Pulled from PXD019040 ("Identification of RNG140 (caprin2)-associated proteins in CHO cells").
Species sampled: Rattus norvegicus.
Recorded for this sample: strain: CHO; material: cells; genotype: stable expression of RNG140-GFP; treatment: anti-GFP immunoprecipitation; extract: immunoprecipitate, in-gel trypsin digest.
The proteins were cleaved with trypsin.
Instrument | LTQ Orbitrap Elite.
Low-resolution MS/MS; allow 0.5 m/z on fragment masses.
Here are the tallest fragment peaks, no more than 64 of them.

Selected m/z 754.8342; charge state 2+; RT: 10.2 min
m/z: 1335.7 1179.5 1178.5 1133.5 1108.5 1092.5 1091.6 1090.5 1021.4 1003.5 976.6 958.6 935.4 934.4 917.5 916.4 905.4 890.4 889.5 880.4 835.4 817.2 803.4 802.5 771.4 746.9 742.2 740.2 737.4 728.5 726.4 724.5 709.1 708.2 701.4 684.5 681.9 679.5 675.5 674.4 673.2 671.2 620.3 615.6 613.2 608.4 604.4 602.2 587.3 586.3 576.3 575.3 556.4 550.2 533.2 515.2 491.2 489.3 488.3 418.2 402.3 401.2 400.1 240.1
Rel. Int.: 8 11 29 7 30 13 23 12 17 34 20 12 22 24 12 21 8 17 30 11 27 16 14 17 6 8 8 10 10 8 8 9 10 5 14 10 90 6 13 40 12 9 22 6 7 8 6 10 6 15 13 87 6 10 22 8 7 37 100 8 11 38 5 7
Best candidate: AGW(ox)SDSSQVSSPER, probability 70%
Measured neutral mass: 1507.654 Da
Explained peaks:
b4-18: 400.1
y3: 401.2
y3 13C: 402.3
b4: 418.2
y4: 488.3
y4 13C: 489.3
b5-18: 515.2
b5: 533.2
y5: 575.3
y5 13C: 576.3
b6-18: 602.2
b6: 620.3
y6: 674.4
y6 13C: 675.5
a7: 679.5
y12-18^2: 681.9
y7: 802.5
b8: 835.4
y8: 889.5
y8 13C: 890.4
b9-18: 916.4
b9-18 13C: 917.5
b9: 934.4
y9-18: 958.6
y9: 976.6
b10-18: 1003.5
b10: 1021.4
b11-18: 1090.5
y10: 1091.6
y10 13C: 1092.5
b11: 1108.5
y11: 1178.5
y11 13C: 1179.5